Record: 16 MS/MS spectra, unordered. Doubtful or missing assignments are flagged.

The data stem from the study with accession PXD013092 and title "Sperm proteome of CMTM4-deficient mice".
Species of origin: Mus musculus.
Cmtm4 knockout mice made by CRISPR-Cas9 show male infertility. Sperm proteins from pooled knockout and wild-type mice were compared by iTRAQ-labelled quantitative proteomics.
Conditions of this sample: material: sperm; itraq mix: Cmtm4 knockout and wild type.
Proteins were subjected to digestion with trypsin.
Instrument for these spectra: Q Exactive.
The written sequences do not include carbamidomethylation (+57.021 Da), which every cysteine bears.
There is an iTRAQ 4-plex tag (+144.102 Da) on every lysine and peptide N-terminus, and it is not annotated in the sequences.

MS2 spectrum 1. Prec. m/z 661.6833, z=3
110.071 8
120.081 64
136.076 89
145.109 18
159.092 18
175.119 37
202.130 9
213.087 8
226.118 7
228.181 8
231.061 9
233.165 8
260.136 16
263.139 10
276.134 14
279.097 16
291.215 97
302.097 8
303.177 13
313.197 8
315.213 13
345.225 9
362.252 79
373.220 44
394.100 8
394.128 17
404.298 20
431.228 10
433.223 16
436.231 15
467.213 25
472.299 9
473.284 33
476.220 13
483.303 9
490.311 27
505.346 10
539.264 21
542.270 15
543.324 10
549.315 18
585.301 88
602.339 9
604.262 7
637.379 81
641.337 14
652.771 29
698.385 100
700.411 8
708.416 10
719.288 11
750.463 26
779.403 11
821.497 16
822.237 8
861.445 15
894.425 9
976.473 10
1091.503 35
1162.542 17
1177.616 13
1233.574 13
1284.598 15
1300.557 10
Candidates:
* DIPDLYDDAAIFQAK (firm)
Taxon: Mus musculus
Peaks accounted for: y_1 at 291.215 | y_2 at 362.252 | y_3 at 490.311 | y_4 at 637.379 | y_5 at 750.463 | y_6 at 821.497 | b_1 at 260.136 | b_2 at 373.220 | b_4 at 585.301 | b_5 at 698.385 | b_6 at 861.445 | b_7 at 976.473 | b_8 at 1091.503 | b_9 at 1162.542 | b_10 at 1233.574 | y_3-H2O at 472.299 | y_3-NH3 at 473.284 | a_2 at 345.225 | int(PD) at 213.087 | int(DD) at 231.061 | int(FQ) at 276.134 | int(YD) at 279.097 | int(DDA) at 302.097 | int(PDLYD) at 604.262 | int(PDLYDD) at 719.288 | imm. F at 120.081 | imm. Y at 136.076 | cleaved tag at 145.109

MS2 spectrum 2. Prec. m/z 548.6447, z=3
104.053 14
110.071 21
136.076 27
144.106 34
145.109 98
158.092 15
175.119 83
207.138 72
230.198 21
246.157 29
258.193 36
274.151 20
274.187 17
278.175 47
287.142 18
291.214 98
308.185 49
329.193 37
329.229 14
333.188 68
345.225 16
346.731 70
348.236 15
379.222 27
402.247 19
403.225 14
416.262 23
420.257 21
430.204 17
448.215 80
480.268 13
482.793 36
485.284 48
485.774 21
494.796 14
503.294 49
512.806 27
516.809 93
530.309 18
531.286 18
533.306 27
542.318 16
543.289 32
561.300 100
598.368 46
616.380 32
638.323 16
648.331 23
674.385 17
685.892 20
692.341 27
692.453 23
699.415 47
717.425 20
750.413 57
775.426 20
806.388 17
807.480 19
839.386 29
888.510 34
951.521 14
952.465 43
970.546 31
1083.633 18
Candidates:
* ESSLLYDKEK (firm)
Peaks accounted for: y_1 at 291.214 | y_2 at 420.257 | y_3 at 692.453 | y_3 2+ at 346.731 | y_4 at 807.480 | y_5 at 970.546 | y_5 2+ at 485.774 | y_6 at 1083.633 | y_6 2+ at 542.318 | y_9 2+ at 685.892 | b_1 at 274.151 | b_3 at 448.215 | b_4 at 561.300 | b_5 at 674.385 | b_7 at 952.465 | y_1-NH3 at 274.187 | y_2-H2O at 402.247 | b_3-H2O at 430.204 | b_4-H2O at 543.289 | a_1 at 246.157 | a_2 at 333.188 | a_4 at 533.306 | imm. Y at 136.076 | cleaved tag at 145.109

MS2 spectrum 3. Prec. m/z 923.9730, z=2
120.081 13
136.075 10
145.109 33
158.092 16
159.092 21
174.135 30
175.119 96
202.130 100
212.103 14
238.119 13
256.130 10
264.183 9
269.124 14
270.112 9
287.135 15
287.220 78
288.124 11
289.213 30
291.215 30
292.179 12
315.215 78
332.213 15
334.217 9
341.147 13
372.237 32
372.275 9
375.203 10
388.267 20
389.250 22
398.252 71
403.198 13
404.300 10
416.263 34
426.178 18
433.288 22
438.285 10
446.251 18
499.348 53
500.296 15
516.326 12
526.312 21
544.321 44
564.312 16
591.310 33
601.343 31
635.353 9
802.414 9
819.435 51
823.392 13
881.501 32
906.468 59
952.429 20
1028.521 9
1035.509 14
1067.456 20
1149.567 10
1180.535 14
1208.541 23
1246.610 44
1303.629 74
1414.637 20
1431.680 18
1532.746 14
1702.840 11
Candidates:
* GITQGPNESPSAFLER (firm)
Peaks accounted for: y_1 at 175.119 | y_4 at 564.312 | y_5 at 635.353 | y_7 at 819.435 | y_8 at 906.468 | y_9 at 1035.509 | y_10 at 1149.567 | y_11 at 1246.610 | y_12 at 1303.629 | y_13 at 1431.680 | y_14 at 1532.746 | b_1 at 202.130 | b_2 at 315.215 | b_3 at 416.263 | b_4 at 544.321 | b_5 at 601.343 | b_9 at 1028.521 | y_1-NH3 at 158.092 | y_2-NH3 at 287.135 | y_7-NH3 at 802.414 | b_3-H2O at 398.252 | b_4-H2O at 526.312 | a_1 at 174.135 | a_2 at 287.220 | a_3 at 388.267 | a_4 at 516.326 | int(PN) at 212.103 | int(PSA-H2O) at 238.119 | int(PSA) at 256.130 | int(GPN) at 269.124 | int(PNE) at 341.147 | int(PSAF) at 403.198 | imm. F at 120.081 | cleaved tag at 145.109

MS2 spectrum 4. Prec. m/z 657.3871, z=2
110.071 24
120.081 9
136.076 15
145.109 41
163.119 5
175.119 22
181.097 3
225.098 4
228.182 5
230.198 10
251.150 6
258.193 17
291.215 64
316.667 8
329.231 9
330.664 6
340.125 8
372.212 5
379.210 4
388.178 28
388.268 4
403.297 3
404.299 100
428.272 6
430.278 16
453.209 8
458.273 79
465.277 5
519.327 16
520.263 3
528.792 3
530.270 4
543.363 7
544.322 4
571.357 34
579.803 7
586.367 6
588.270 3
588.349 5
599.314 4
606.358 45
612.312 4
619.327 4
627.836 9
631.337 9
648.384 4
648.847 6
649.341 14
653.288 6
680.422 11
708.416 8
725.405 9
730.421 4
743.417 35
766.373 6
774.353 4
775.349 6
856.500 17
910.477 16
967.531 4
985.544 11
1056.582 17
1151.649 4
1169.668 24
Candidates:
* LAELHSDLK (firm)
Taxon: Mus musculus
Peaks accounted for: y_1 at 291.215 | y_2 at 404.299 | y_3 at 519.327 | y_4 at 606.358 | y_5 at 743.417 | y_5 2+ at 372.212 | y_6 at 856.500 | y_7 at 985.544 | y_8 at 1056.582 | y_8 2+ at 528.792 | b_1 at 258.193 | b_2 at 329.231 | b_3 at 458.273 | b_4 at 571.357 | b_5 at 708.416 | b_7 at 910.477 | y_4-H2O at 588.349 | y_5-H2O at 725.405 | y_7-H2O at 967.531 | a_1 at 230.198 | a_3 at 430.278 | a_4 at 543.363 | a_5 at 680.422 | p-H2O 2+ at 648.384 | int(HS) at 225.098 | int(LH) at 251.150 | int(HSD) at 340.125 | int(LHSD) at 453.209 | imm. H at 110.071 | cleaved tag at 145.109

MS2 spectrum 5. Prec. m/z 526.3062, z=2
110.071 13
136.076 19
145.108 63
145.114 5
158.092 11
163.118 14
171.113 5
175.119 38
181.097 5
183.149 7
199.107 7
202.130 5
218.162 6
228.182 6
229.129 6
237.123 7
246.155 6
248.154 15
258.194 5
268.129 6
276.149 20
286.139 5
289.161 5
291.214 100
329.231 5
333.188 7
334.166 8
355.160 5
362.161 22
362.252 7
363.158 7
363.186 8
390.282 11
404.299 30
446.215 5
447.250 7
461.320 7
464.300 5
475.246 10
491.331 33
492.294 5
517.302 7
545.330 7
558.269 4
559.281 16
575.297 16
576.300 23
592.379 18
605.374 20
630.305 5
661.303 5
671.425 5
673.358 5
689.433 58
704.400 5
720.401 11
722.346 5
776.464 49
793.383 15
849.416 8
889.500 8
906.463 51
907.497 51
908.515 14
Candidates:
* MSPTSLK (firm)
Taxon: Mus musculus
Peaks accounted for: y_1 at 291.214 | y_2 at 404.299 | y_3 at 491.331 | y_4 at 592.379 | y_5 at 689.433 | y_6 at 776.464 | b_1 at 276.149 | b_2 at 363.186 | y_5-H2O at 671.425 | b_5-H2O at 630.305 | a_1 at 248.154 | p-H2O 2+ at 517.302 | int(SPT-H2O) at 268.129 | int(SPT) at 286.139 | cleaved tag at 145.108

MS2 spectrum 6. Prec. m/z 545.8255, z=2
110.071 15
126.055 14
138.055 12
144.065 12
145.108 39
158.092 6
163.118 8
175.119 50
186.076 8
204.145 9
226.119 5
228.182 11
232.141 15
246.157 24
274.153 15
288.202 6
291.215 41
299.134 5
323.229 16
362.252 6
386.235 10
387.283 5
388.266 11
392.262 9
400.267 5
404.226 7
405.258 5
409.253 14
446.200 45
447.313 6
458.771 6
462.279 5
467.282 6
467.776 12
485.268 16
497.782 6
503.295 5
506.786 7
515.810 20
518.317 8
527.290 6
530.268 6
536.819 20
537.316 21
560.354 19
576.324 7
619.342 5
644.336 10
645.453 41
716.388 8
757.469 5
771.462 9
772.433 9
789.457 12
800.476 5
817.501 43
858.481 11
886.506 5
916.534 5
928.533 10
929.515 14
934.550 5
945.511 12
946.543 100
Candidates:
* EGDVVKR (good)
Taxon: Mus musculus
Peaks accounted for: y_1 at 175.119 | y_2 at 447.313 | y_4 at 645.453 | y_4 2+ at 323.229 | y_6 at 817.501 | y_6 2+ at 409.253 | b_1 at 274.153 | b_3 at 446.200 | b_5 at 644.336 | b_6 at 916.534 | b_6 2+ at 458.771 | y_1-NH3 at 158.092 | y_6-NH3 at 800.476 | a_1 at 246.157 | p-H2O 2+ at 536.819 | p-NH3 2+ at 537.316 | cleaved tag at 145.108

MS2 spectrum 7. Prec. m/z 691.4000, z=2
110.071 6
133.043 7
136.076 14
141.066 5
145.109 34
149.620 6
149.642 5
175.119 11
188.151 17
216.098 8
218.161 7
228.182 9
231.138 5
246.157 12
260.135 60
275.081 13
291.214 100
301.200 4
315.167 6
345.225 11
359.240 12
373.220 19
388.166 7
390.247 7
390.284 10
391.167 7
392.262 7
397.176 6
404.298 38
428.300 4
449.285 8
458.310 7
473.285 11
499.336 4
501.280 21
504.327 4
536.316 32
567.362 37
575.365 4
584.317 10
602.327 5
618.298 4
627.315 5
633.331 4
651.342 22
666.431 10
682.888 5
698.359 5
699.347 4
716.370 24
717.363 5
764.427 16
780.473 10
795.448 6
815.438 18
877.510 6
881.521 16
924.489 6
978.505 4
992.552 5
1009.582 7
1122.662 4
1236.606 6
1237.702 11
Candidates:
* DIQTNVYIK (firm)
Taxon: Mus musculus
Peaks accounted for: y_1 at 291.214 | y_2 at 404.298 | y_3 at 567.362 | y_4 at 666.431 | y_5 at 780.473 | y_6 at 881.521 | y_7 at 1009.582 | y_8 at 1122.662 | b_1 at 260.135 | b_2 at 373.220 | b_3 at 501.280 | b_4 at 602.327 | b_5 at 716.370 | b_6 at 815.438 | b_7 at 978.505 | y_7-NH3 at 992.552 | b_4-H2O at 584.317 | b_5-H2O at 698.359 | b_5-NH3 at 699.347 | a_2 at 345.225 | a_3 at 473.285 | p-NH3 2+ at 682.888 | int(TN) at 216.098 | int(TNV) at 315.167 | imm. Y at 136.076 | cleaved tag at 145.109

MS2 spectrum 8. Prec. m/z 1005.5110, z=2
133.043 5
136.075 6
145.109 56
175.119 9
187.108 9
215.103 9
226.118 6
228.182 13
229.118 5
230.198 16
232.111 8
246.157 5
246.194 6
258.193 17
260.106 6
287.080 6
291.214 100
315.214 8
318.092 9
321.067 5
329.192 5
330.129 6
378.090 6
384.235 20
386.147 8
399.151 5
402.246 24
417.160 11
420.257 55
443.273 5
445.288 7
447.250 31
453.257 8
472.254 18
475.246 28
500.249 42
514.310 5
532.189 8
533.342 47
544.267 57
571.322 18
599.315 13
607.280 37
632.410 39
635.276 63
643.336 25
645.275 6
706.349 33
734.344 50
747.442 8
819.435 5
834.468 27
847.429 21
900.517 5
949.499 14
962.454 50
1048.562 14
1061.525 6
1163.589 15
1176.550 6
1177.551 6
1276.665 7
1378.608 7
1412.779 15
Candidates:
* LGCCVIDVDSDVLEK (firm)
Taxon: Mus musculus
Peaks accounted for: y_1 at 291.214 | y_2 at 420.257 | y_3 at 533.342 | y_4 at 632.410 | y_5 at 747.442 | y_6 at 834.468 | y_7 at 949.499 | y_8 at 1048.562 | y_9 at 1163.589 | y_10 at 1276.665 | b_1 at 258.193 | b_2 at 315.214 | b_3 at 475.246 | b_4 at 635.276 | b_5 at 734.344 | b_6 at 847.429 | b_7 at 962.454 | b_8 at 1061.525 | b_9 at 1176.550 | b_11 at 1378.608 | y_2-H2O at 402.246 | a_1 at 230.198 | a_3 at 447.250 | a_4 at 607.280 | a_5 at 706.349 | a_6 at 819.435 | int(DV-CO) at 187.108 | int(DV) at 215.103 | int(ID) at 229.118 | int(CV-CO) at 232.111 | int(CV) at 260.106 | int(DSD) at 318.092 | int(CC) at 321.067 | int(DVD) at 330.129 | int(GCC) at 378.090 | int(DVDS) at 417.160 | imm. C(cam) at 133.043 | cleaved tag at 145.109 | b_9 isotope at 1177.551

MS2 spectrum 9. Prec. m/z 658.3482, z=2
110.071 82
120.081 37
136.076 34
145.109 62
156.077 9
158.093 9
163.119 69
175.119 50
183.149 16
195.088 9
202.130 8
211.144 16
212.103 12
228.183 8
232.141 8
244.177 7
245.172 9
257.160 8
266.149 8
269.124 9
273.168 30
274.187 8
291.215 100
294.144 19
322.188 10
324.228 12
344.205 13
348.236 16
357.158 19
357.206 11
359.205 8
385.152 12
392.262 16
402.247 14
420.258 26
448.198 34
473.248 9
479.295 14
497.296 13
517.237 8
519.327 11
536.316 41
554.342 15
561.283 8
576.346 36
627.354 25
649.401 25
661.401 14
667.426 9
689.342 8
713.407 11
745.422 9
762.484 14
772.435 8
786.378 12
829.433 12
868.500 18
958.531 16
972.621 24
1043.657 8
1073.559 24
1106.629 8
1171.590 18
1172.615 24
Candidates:
* GMDLQPGNALR (good)
Taxon: Mus musculus
Peaks accounted for: y_1 at 175.119 | y_6 at 627.354 | y_8 at 868.500 | b_1 at 202.130 | b_3 at 448.198 | b_4 at 561.283 | b_5 at 689.342 | y_1-NH3 at 158.093 | cleaved tag at 145.109

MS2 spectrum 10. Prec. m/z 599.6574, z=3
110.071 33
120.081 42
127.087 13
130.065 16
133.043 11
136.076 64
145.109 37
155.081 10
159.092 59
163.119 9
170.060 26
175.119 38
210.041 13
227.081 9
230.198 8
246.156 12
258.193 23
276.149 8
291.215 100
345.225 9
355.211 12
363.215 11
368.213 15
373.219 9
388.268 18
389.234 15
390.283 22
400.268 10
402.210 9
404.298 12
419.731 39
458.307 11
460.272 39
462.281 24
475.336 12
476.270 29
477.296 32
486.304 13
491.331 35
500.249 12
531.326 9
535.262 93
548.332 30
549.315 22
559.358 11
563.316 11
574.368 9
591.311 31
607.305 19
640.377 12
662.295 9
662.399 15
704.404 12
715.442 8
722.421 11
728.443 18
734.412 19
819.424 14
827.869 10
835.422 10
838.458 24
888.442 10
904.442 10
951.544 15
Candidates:
* LMAMIDSVGPM(ox)TVK (firm)
Taxon: Mus musculus
Peaks accounted for: y_1 at 291.215 | y_2 at 390.283 | y_3 at 491.331 | y_5 2+ at 368.213 | b_1 at 258.193 | b_2 at 389.234 | b_3 at 460.272 | b_4 at 591.311 | b_6 at 819.424 | y_4-CH4SO at 574.368 | y_6-CH4SO at 728.443 | b_7-H2O at 888.442 | a_1 at 230.198 | a_4 at 563.316 | cleaved tag at 145.109

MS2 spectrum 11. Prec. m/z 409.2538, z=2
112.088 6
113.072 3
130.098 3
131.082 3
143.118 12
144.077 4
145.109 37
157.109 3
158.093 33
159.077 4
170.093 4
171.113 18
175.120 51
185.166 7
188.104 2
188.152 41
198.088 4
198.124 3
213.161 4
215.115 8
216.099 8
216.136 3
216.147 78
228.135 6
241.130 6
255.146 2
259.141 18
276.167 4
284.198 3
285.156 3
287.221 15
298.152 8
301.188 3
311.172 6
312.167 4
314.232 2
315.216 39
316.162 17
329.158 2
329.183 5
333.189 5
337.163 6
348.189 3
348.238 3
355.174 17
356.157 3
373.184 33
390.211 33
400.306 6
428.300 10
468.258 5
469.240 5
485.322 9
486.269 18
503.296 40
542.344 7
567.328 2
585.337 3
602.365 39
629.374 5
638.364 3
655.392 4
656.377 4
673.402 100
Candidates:
* AVLGGTR (firm)
Taxon: Mus musculus
Peaks accounted for: y_1 at 175.120 | y_2 at 276.167 | y_3 at 333.189 | y_4 at 390.211 | y_5 at 503.296 | y_6 at 602.365 | b_1 at 216.147 | b_2 at 315.216 | b_3 at 428.300 | b_4 at 485.322 | b_5 at 542.344 | y_1-H2O at 157.109 | y_1-NH3 at 158.093 | y_2-NH3 at 259.141 | y_3-NH3 at 316.162 | y_4-NH3 at 373.184 | y_5-NH3 at 486.269 | y_6-NH3 at 585.337 | a_1 at 188.152 | a_2 at 287.221 | a_3 at 400.306 | int(GT-CO) at 131.082 | int(LG-CO) at 143.118 | int(GT) at 159.077 | int(LG) at 171.113 | int(VL-CO) at 185.166 | int(GGT-H2O) at 198.088 | int(VL) at 213.161 | int(GGT) at 216.099 | int(LGG) at 228.135 | int(LGGT) at 329.183 | imm. R-NH3 at 112.088 | cleaved tag at 145.109

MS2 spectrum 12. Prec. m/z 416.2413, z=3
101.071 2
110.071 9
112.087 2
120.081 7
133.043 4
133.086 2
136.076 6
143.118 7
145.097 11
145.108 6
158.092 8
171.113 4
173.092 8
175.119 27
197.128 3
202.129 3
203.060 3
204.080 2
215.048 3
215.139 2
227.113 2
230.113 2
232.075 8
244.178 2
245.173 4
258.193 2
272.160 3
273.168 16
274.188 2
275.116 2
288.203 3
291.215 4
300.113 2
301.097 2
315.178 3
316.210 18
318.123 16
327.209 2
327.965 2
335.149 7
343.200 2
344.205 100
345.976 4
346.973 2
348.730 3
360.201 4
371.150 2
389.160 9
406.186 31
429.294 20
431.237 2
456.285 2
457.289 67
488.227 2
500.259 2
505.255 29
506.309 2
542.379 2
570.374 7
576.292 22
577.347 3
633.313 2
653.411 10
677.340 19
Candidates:
* GAALITAVACR (firm)
Taxon: Mus musculus
Peaks accounted for: y_1 at 175.119 | y_2 at 335.149 | y_3 at 406.186 | y_4 at 505.255 | y_5 at 576.292 | y_6 at 677.340 | b_1 at 202.129 | b_2 at 273.168 | b_3 at 344.205 | b_4 at 457.289 | b_5 at 570.374 | y_1-NH3 at 158.092 | y_2-NH3 at 318.123 | y_3-NH3 at 389.160 | y_4-NH3 at 488.227 | b_6-H2O at 653.411 | a_2 at 245.173 | a_3 at 316.210 | a_4 at 429.294 | a_5 at 542.379 | int(AV-CO) at 143.118 | int(TA-CO) at 145.097 | int(AV) at 171.113 | int(TA) at 173.092 | int(IT-H2O) at 197.128 | int(AC-CO) at 204.080 | int(IT) at 215.139 | int(AC) at 232.075 | int(TAV) at 272.160 | int(TAVA) at 343.200 | imm. R-NH3 at 112.087 | imm. C(cam) at 133.043 | cleaved tag at 145.108

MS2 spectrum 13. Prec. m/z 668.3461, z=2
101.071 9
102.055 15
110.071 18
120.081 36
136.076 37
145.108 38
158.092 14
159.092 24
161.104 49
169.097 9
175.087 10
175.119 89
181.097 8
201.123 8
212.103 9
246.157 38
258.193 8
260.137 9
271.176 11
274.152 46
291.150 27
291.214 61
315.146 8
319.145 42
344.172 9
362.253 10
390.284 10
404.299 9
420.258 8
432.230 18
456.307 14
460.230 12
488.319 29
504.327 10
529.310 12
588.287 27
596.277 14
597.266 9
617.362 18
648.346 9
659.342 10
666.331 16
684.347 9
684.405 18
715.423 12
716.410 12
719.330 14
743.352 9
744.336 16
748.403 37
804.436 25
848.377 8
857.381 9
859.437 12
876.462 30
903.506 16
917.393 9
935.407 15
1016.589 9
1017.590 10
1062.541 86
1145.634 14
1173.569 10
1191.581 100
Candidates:
* EWQMESLIR (firm)
Taxon: Mus musculus
Peaks accounted for: y_1 at 175.119 | y_4 at 488.319 | y_5 at 617.362 | y_6 at 748.403 | y_7 at 876.462 | y_8 at 1062.541 | b_1 at 274.152 | b_2 at 460.230 | b_3 at 588.287 | b_4 at 719.330 | b_5 at 848.377 | b_6 at 935.407 | y_1-NH3 at 158.092 | y_2-NH3 at 271.176 | y_7-NH3 at 859.437 | b_6-H2O at 917.393 | a_1 at 246.157 | p-H2O 2+ at 659.342 | int(SL) at 201.123 | int(WQ) at 315.146 | imm. Q at 101.071 | imm. E at 102.055 | imm. W at 159.092 | cleaved tag at 145.108

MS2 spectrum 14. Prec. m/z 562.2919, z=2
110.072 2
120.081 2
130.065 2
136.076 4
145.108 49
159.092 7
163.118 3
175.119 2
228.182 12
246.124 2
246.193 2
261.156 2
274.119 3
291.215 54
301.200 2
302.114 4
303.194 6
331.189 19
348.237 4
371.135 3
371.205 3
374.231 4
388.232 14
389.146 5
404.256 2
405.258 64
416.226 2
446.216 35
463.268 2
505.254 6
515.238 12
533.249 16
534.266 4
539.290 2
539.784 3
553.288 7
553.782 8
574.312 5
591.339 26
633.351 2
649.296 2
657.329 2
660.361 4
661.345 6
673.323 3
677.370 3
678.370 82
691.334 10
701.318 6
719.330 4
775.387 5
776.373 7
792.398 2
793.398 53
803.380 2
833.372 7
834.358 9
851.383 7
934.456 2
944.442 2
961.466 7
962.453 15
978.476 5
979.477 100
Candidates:
* WDTAMTVR (fair)
Peaks accounted for: y_1 at 175.119 | b_1 at 331.189 | b_2 at 446.216 | a_1 at 303.194 | p-H2O 2+ at 553.288 | imm. W at 159.092 | cleaved tag at 145.108

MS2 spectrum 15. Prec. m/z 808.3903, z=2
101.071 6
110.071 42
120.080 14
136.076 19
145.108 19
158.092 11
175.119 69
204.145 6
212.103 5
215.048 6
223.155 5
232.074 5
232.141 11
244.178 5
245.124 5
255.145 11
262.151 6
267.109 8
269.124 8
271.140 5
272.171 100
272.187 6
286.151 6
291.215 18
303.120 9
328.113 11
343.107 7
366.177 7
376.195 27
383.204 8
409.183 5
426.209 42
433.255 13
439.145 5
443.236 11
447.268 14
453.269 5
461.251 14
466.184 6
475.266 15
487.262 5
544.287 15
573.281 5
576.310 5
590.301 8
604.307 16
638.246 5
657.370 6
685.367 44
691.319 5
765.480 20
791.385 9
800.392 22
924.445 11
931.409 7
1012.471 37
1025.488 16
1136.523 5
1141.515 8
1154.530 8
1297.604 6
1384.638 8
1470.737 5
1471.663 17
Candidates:
* SSGVEPDDYFLSR (firm)
Taxon: Mus musculus
Peaks accounted for: y_1 at 175.119 | y_2 at 262.151 | y_5 at 685.367 | y_6 at 800.392 | y_8 at 1012.471 | y_9 at 1141.515 | y_11 at 1297.604 | y_12 at 1384.638 | b_1 at 232.141 | b_3 at 376.195 | b_4 at 475.266 | b_5 at 604.307 | b_8 at 931.409 | y_1-NH3 at 158.092 | y_2-NH3 at 245.124 | a_1 at 204.145 | a_4 at 447.268 | a_5 at 576.310 | int(PDD) at 328.113 | int(PDDYF) at 638.246 | imm. F at 120.080 | imm. Y at 136.076 | cleaved tag at 145.108

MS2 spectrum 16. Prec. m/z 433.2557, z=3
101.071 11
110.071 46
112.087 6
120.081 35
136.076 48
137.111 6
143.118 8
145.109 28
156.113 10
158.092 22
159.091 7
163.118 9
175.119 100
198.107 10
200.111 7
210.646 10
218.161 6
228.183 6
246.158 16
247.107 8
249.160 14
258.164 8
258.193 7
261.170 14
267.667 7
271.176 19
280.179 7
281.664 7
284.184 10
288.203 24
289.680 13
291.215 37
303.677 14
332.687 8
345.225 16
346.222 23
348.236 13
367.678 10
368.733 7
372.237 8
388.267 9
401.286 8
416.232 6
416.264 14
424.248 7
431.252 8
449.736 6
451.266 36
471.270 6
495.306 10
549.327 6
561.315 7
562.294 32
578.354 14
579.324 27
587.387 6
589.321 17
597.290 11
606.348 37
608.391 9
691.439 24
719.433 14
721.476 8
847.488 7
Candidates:
* RFTGLQYLR (firm)
Taxon: Mus musculus
Peaks accounted for: y_1 at 175.119 | y_2 at 288.203 | y_3 at 451.266 | y_4 at 579.324 | b_3 at 549.327 | b_4 at 606.348 | b_4 2+ at 303.677 | b_5 at 719.433 | b_6 at 847.488 | b_6 2+ at 424.248 | y_1-NH3 at 158.092 | y_2-NH3 at 271.176 | y_4-H2O at 561.315 | y_4-NH3 at 562.294 | b_2-NH3 at 431.252 | b_4-NH3 at 589.321 | a_4 at 578.354 | a_5 at 691.439 | imm. Q at 101.071 | imm. R-NH3 at 112.087 | imm. F at 120.081 | imm. Y at 136.076 | cleaved tag at 145.109